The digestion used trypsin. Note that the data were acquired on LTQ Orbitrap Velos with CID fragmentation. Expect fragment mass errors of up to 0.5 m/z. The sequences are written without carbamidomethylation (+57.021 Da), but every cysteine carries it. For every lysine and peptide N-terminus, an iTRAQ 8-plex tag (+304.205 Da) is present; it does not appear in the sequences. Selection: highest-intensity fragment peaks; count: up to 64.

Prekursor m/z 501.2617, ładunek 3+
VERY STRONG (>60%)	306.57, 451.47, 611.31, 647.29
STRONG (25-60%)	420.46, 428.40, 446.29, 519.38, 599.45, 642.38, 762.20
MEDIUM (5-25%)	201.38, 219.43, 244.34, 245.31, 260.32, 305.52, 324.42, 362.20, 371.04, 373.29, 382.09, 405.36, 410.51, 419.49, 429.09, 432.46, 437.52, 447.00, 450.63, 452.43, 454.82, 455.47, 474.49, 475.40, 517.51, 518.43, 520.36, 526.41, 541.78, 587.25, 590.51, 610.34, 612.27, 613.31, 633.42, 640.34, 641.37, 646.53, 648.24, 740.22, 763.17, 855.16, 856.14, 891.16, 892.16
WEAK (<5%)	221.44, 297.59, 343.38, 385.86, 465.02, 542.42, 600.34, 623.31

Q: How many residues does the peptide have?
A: 7 amino acid residues.

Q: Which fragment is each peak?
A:
mz,ion
451.47,y1 +K
611.31,y2 +C
740.22,y3 +E
428.40,y4^2 +D
541.78,y6^2 +VQ
519.38,b2 +DV
647.29,b3 +Q
762.20,b4 +D
382.09,b4^2
446.29,b5^2 +E
526.41,b6^2 +C
452.43,y1 13C
520.36,b2 13C
612.27,y2 13C
648.24,b3 13C
763.17,b4 13C

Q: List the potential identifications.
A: DVQDECK
Confidence in the match: confident

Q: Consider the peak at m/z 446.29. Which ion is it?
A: The ion b5^2 accounts for m/z 446.29: the first 5 residues (DVQDE), charge 2+.

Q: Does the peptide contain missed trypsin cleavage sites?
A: No site was missed.